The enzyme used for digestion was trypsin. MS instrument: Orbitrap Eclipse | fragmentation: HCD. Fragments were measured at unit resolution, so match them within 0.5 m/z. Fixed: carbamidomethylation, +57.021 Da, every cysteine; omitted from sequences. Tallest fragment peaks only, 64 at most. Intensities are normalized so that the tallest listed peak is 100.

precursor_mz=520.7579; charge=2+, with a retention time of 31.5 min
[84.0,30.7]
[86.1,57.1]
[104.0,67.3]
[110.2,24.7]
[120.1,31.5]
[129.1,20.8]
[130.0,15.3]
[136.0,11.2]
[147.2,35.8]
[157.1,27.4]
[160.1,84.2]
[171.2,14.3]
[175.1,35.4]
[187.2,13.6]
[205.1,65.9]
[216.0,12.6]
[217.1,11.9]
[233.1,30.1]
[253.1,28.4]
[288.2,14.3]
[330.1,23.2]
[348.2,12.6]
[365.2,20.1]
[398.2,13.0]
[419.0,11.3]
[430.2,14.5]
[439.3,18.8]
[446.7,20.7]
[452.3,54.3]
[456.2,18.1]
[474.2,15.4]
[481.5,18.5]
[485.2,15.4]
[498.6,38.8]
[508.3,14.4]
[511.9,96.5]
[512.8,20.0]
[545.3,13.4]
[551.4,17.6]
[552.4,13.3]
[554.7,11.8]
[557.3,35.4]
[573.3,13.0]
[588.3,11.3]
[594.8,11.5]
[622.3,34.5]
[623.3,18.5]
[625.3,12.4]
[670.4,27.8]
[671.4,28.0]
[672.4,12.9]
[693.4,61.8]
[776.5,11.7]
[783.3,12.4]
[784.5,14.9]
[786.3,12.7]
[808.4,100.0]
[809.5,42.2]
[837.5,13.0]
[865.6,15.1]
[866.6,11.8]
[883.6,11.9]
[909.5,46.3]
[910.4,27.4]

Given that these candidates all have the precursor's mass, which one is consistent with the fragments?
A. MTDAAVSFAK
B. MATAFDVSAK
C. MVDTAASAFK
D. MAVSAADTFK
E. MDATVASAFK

Result: A, MTDAAVSFAK.

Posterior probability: 0.99
Fragment ions: 808.4 (y8), 511.9 (parent-H2O^2), 205.1 (a2), 693.4 (y7), 452.3 (y4), 909.5 (y9), 809.5 (y8 iso1), 147.2 (y1), 622.3 (y6), 120.1 (imm F), 233.1 (b2), 910.4 (y9 iso1), 330.1 (b3-H2O), 129.1 (y1-H2O), 365.2 (y3), 623.3 (y6 iso1), 551.4 (y5), 348.2 (b3 or y3-NH3)